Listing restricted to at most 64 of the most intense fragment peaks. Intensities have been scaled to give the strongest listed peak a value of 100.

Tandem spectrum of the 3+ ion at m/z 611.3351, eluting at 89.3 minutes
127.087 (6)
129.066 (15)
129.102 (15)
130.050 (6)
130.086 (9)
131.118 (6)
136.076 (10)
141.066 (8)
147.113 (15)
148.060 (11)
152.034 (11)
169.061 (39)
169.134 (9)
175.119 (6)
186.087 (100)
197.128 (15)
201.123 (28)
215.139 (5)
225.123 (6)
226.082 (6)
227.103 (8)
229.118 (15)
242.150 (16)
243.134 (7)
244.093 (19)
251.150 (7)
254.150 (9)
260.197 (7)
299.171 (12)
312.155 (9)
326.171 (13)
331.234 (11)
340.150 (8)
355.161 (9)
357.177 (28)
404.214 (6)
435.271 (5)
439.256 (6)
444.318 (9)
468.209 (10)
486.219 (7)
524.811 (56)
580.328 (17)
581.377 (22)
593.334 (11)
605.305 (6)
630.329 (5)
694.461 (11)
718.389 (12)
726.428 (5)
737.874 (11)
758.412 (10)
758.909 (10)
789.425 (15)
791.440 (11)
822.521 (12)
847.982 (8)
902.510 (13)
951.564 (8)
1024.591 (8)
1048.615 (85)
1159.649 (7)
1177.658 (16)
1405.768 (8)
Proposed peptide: GQIQDIEPEQIHLAIK (0.99)
Formula: C81H134N22O26 | Monoisotopic mass: 1830.9840 Da | Mass error: -0.3 ppm | Matched intensity: 72% | Cleavages seen: 13 of 15 | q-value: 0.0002 | Measured neutral mass: 1830.983 Da
Matched peaks: 129.10 (y1-H2O); 130.09 (y1-NH3); 147.11 (y1); 169.06 (b2-NH3); 186.09 (b2); 201.12 (int DI-CO); 215.14 (int IE-CO); 225.12 (int IE-H2O); 227.10 (int EP); 229.12 (int DI); 242.15 (int QI); 243.13 (int IE); 244.09 (int QD); 251.15 (int IH); 260.20 (y2); 299.17 (b3); 331.23 (y3); 355.16 (int PEQ); 357.18 (int IQD); 435.27 (int IHLA); 444.32 (y4); 486.22 (int QDIE); 524.81 (y9²⁺); 580.33 (y10-H2O²⁺); 581.38 (y5); 605.31 (int PEQIH); 694.46 (y6); 718.39 (int PEQIHL); 758.41 (y13-H2O²⁺); 758.91 (y13-NH3²⁺); 822.52 (y7); 951.56 (y8); 1048.62 (y9); 1159.65 (y10-H2O); 1177.66 (y10); 1405.77 (y12)

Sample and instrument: The peptides result from digestion with trypsin. Data were collected with HCD fragmentation on Q Exactive HF.